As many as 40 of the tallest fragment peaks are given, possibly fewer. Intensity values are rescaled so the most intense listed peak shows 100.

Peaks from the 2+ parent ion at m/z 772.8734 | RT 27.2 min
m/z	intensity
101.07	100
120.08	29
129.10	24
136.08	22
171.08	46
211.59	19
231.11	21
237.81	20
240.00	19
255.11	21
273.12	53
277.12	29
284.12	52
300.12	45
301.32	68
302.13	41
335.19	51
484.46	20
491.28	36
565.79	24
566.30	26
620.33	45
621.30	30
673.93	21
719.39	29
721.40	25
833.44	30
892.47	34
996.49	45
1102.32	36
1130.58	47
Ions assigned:
| m/z | ion |
|---|---|
| 335.19 | y3 +TSK |
| 491.28 | y5 +GV |
| 620.33 | y6 +E |
| 719.39 | y7 +V |
| 833.44 | y8 +N |
| 996.49 | y9 +Y |
| 273.12 | b3 +GSQ |
| 129.10 | y1-H2O |
| 255.11 | b3-H2O |
| 101.07 | imm Q |
| 120.08 | imm F |
| 136.08 | imm Y |
Candidate: GSQFEYNVEGVTSK (very strong, 99%)
Mods: none | Formula: C67H101N17O25 | Calculated monoisotopic mass: 1543.7155 Da | Share of listed intensity explained: 44% | Cleavages seen: 7 of 13 | Protein's organism: Homo sapiens | Residues the ladder does not order: G1-Q3, F4-E5, G10-V11, T12-K14

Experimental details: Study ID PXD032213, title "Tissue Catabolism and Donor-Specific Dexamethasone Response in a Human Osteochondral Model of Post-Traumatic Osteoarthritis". The material is from Homo sapiens. The protease used was trypsin. How were the spectra acquired? On Q Exactive HF-X, using HCD.